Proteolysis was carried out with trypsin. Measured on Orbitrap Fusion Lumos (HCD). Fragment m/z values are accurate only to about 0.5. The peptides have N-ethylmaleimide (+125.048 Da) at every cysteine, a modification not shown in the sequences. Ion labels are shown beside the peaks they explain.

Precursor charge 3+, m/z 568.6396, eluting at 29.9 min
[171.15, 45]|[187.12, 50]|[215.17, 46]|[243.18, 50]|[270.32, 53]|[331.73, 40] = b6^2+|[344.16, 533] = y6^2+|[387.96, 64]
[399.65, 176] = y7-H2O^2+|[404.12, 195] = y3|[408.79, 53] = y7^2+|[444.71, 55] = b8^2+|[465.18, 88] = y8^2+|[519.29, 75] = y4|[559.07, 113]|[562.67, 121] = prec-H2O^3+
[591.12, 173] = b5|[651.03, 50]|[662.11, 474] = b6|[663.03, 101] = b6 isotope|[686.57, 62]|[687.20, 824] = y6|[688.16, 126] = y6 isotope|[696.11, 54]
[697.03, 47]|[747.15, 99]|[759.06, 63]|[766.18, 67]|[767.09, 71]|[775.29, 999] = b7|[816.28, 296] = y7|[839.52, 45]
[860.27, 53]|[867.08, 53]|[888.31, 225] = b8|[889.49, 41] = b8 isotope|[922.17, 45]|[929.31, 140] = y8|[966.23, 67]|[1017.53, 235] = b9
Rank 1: RGYVDAIIEPADTRK
Assignment confidence: firm, 99%
Modifications: none
Elemental formula: C74H122N22O24
Theoretical neutral mass: 1702.9002 Da
Cleavages seen: 7 of 14
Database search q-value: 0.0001
Order not fixed by the main ion series: R1-D5, P10-A11, T13-K15